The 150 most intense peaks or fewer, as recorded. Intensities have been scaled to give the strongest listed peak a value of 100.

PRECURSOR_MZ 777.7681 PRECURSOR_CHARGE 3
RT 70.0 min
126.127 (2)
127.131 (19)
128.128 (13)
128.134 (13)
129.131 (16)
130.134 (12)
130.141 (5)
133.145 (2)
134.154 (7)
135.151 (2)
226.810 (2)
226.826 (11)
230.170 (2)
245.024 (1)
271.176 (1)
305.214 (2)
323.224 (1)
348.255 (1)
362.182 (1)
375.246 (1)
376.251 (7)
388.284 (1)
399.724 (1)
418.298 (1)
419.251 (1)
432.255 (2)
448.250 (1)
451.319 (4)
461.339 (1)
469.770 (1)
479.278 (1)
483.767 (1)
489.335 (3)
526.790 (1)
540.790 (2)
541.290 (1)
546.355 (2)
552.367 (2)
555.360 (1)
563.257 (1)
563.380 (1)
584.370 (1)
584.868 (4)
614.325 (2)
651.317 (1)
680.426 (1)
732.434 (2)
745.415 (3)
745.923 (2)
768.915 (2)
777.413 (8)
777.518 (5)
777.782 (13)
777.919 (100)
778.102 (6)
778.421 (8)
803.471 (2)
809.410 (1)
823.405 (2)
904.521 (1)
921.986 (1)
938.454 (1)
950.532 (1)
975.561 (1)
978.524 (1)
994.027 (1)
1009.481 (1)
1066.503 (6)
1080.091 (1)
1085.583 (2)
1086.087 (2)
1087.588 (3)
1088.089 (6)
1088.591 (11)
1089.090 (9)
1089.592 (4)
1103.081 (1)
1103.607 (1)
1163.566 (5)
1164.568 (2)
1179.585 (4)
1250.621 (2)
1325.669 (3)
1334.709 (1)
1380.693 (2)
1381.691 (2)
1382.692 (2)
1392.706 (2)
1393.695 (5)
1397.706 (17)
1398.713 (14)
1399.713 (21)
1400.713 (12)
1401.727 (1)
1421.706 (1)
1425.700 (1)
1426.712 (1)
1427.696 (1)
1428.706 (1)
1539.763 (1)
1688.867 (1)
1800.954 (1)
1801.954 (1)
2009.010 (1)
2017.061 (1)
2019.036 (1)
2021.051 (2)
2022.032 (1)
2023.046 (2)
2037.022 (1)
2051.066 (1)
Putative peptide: (tmtpro)-ALGW(kyn)K(tmtpro)PQETFESGIR 0.90
Mods: a TMTpro tag on the N-terminus, oxidation to kynurenine on W4 and a TMTpro tag on K5
Theoretical neutral mass: 2330.2880 Da
Explained intensity: 28%
Backbone bonds with an ion: 8 of 14
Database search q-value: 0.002
Precursor neutral mass: 2330.282 Da
Order not fixed by the main ion series: W4-K5, T9-E11, S12-R15
Peak labels:
- 127.131: tag reporter
- 129.131: tag reporter
- 128.128: tag reporter
- 128.134: tag reporter
- 130.134: tag reporter
- 134.154: tag reporter
- 376.251: b1
- 1066.503: y9
- 1163.566: y10
- 130.141: tag reporter
- 584.868: b5++
- 489.335: b2
- 305.214: tag ion
- 546.355: b3
- 803.471: b9-H2O++
- 135.151: tag reporter
- 1164.568: y10 iso1
- 432.255: y4
- 126.127: tag reporter
- 133.145: tag reporter
- 348.255: a1
- 921.986: y13++
- 809.410: y7
- 461.339: a2
- 950.532: b11++
- 978.524: y14++
- 938.454: y8
- 271.176: y2-NH3

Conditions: The protease here was trypsin. The spectra were recorded on Orbitrap Fusion Lumos.